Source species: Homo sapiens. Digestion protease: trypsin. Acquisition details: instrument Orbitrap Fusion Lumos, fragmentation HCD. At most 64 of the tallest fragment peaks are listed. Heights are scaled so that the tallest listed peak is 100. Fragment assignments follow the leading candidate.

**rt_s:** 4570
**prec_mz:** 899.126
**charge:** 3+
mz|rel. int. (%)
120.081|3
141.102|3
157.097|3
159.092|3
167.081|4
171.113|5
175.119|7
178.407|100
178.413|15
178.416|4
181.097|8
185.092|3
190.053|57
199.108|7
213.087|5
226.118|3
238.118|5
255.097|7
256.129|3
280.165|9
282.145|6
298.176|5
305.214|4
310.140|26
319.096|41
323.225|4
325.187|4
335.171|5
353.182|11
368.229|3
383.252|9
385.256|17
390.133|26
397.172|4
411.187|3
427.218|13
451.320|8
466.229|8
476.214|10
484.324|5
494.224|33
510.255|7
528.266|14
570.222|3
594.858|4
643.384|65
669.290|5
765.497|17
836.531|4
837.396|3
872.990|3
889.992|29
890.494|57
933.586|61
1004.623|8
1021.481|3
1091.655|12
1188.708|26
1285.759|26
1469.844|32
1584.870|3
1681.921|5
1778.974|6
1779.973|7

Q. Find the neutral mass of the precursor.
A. Multiplying (m/z − 1.00728) by 3 gives a neutral mass of 2694.356 Da.

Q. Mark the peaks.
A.
157.10,PS-CO internal
167.08,PS-H2O internal
171.11,PT-CO internal
175.12,y1
181.10,PT-H2O internal
185.09,PS internal
190.05,b1
199.11,PT internal
213.09,PD internal
238.12,PSA-H2O internal
255.10,b2-CH4SO
256.13,PSA internal
280.17,PTV-H2O internal
282.15,PSP internal
298.18,PTV internal
310.14,PPD internal
319.10,b2
353.18,PPSA internal
368.23,y3-NH3
383.25,y7++
385.26,y3
390.13,b3
397.17,PDPS internal
411.19,TPPD internal
427.22,PTVE internal
466.23,PSPPS internal
484.32,y4
494.22,PPDPS internal
528.27,PTVET internal
570.22,b5-H2O
594.86,y12++
643.38,y13++
669.29,b6-H2O
765.50,y7
836.53,y8
889.99,y18++
890.49,y18++ isotope
933.59,y9
1004.62,y10
1091.66,y11
1188.71,y12
1285.76,y13
1469.84,y15
1584.87,y16
1681.92,y17
1778.97,y18
1779.97,y18 isotope

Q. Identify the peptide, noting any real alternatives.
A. [+42.0106]-M[+15.9949]EAPTVETPPDPSPPSAPAPALVPLR - confident

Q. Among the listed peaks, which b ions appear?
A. b1, b2 and b3.

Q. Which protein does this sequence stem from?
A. Unconventional prefoldin RPB5 interactor 1 (URI1, O94763), residues 1 to 26.

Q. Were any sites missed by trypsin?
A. No missed cleavages.

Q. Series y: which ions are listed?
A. y1, y3, y4, y7, y8, y9, y10, y11, y12, y13, y15, y16, y17 and y18.